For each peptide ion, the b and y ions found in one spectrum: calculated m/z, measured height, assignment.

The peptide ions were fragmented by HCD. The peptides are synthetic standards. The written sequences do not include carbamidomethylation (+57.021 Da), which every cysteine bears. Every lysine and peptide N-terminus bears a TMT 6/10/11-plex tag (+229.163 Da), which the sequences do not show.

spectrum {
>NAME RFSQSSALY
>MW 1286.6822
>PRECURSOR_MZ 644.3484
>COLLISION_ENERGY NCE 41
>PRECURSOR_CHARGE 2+
Product m/z	abundance	Annotation
182.081	42.0	y1
295.165	16.0	y2
374.719	19.0	b4++
386.271	21.0	b1
418.235	32.0	b5++
461.751	100.0	b6++
497.269	26.0	b7++
553.811	5.0	b8++
620.372	20.0	b3
748.430	12.0	b4
835.462	12.0	b5
922.494	55.0	b6
993.531	32.0	b7
}

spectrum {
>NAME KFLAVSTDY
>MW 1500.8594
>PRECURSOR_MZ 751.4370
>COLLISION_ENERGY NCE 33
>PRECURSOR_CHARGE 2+
Product m/z	abundance	Annotation
182.081	4.0	y1
297.108	14.0	y2
398.156	3.0	y3
459.812	72.0	b4++
485.188	3.0	y4
509.347	60.0	b5++
552.863	41.0	b6++
587.428	7.0	b1
603.387	15.0	b7++
660.900	100.0	b8++
734.497	6.0	b2
847.581	8.0	b3
918.618	15.0	b4
1017.686	10.0	b5
1104.718	5.0	b6
1320.793	1.0	b8
}

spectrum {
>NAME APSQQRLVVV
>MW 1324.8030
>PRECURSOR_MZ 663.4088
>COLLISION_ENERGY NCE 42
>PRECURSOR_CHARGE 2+
Product m/z	abundance	Annotation
118.086	2.0	y1
217.155	10.0	y2
301.207	100.0	b1
398.260	5.0	b2
449.259	44.0	b6++
485.292	23.0	b3
505.801	11.0	b7++
555.335	13.0	b8++
585.408	3.0	y5
604.869	6.0	b9++
613.351	31.0	b4
741.409	8.0	b5
841.525	3.0	y7
928.557	5.0	y8
1025.610	43.0	y9
}

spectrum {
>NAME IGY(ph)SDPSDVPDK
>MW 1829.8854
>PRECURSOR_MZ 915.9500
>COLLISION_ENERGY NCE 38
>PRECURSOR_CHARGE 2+
Product m/z	abundance	Annotation
343.254	37.0	b1
376.276	100.0	y1
400.276	16.0	b2
491.303	6.0	y2
588.355	94.0	y3
643.305	10.0	b3
687.424	41.0	y4
730.337	5.0	b4
802.451	4.0	y5
845.364	78.0	b5
889.483	2.0	y6
986.536	40.0	y7
1029.449	1.0	b7
1101.562	1.0	y8
1144.476	28.0	b8
1188.595	2.0	y9
1243.545	8.0	b9
1455.624	4.0	b11
1488.646	2.0	y11
}

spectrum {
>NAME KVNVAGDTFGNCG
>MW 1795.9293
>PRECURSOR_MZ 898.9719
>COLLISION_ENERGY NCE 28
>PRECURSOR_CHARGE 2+
Product m/z	abundance	Annotation
236.070	31.0	y2
350.113	14.0	y3
407.134	11.0	y4
514.337	7.0	b6++
554.203	14.0	y5
571.850	100.0	b7++
587.428	15.0	b1
622.374	50.0	b8++
655.250	10.0	y6
686.497	10.0	b2
695.908	41.0	b9++
724.419	47.0	b10++
781.441	74.0	b11++
800.539	13.0	b3
827.299	5.0	y8
861.456	44.0	b12++
970.645	23.0	b5
1027.666	7.0	b6
1142.693	25.0	b7
1243.741	14.0	b8
1390.809	12.0	b9
1447.831	6.0	b10
}

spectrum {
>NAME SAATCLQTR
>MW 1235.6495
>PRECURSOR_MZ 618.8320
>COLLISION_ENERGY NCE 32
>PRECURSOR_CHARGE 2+
Product m/z	abundance	Annotation
175.119	98.0	y1
276.167	11.0	y2
317.202	56.0	b1
388.239	33.0	b2
459.276	33.0	b3
517.309	12.0	y4
560.324	37.0	b4
677.340	13.0	y5
720.355	100.0	b5
778.388	22.0	y6
833.439	78.0	b6
849.425	39.0	y7
920.462	74.0	y8
961.497	72.0	b7
1062.545	36.0	b8
}

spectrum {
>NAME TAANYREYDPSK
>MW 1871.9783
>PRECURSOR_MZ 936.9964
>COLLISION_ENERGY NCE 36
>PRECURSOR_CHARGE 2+
Product m/z	abundance	Annotation
331.218	4.0	b1
376.276	13.0	y1
402.255	4.0	b2
463.308	4.0	y2
473.292	5.0	b3
518.275	1.0	b7++
560.361	100.0	y3
587.335	5.0	b4
657.320	41.0	b9++
675.387	2.0	y4
736.373	1.0	y10++
750.398	2.0	b5
838.451	2.0	y5
906.500	3.0	b6
1035.542	2.0	b7
1198.605	2.0	b8
1313.632	100.0	b9
}

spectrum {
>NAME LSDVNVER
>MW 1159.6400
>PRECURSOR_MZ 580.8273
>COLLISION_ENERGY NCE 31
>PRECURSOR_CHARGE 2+
Product m/z	abundance	Annotation
175.119	70.0	y1
304.162	3.0	y2
343.254	21.0	b1
403.230	3.0	y3
430.286	5.0	b2
517.273	4.0	y4
545.313	100.0	b3
616.341	96.0	y5
644.382	18.0	b4
731.368	5.0	y6
758.425	50.0	b5
818.400	30.0	y7
857.493	28.0	b6
986.536	48.0	b7
}

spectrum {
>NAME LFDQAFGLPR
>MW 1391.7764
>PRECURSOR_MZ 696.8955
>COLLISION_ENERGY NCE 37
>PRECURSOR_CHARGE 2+
Product m/z	abundance	Annotation
175.119	19.0	y1
272.172	33.0	y2
343.254	50.0	b1
385.256	6.0	y3
442.277	11.0	y4
490.323	16.0	b2
589.346	10.0	y5
605.350	86.0	b3
660.383	11.0	y6
733.408	29.0	b4
788.441	100.0	y7
804.445	49.0	b5
903.468	24.0	y8
951.514	19.0	b6
1008.535	71.0	b7
1050.537	56.0	y9
1121.619	24.0	b8
}

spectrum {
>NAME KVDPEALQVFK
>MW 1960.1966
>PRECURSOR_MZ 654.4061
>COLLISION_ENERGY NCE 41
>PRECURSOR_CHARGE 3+
Product m/z	abundance	Annotation
294.218	6.0	b1++
343.752	3.0	b2++
376.276	19.0	y1
401.265	100.0	b3++
449.792	2.0	b4++
467.800	8.0	y6++
514.313	26.0	b5++
523.344	25.0	y2
549.832	15.0	b6++
587.428	5.0	b1
606.374	4.0	b7++
622.413	13.0	y3
670.403	5.0	b8++
686.497	1.0	b2
750.471	7.0	y4
801.523	14.0	b3
863.555	3.0	y5
934.592	3.0	y6
1027.619	4.0	b5
1098.656	4.0	b6
1160.688	6.0	y8
1211.740	2.0	b7
}

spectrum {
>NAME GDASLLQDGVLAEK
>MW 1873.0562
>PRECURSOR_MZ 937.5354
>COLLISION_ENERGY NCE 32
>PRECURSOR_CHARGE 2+
Product m/z	abundance	Annotation
287.192	8.0	b1
376.276	74.0	y1
402.219	69.0	b2
473.256	23.0	b3
505.318	38.0	y2
560.288	41.0	b4
576.355	53.0	y3
673.372	58.0	b5
689.440	41.0	y4
786.456	50.0	b6
788.508	7.0	y5
845.529	100.0	y6
914.514	30.0	b7
960.556	28.0	y7
1029.541	75.0	b8
1086.563	14.0	b9
1088.615	24.0	y8
1185.631	24.0	b10
1201.699	21.0	y9
1298.715	16.0	b11
1314.783	7.0	y10
1369.752	10.0	b12
1401.815	7.0	y11
1472.852	12.0	y12
1498.795	11.0	b13
1587.879	2.0	y13
}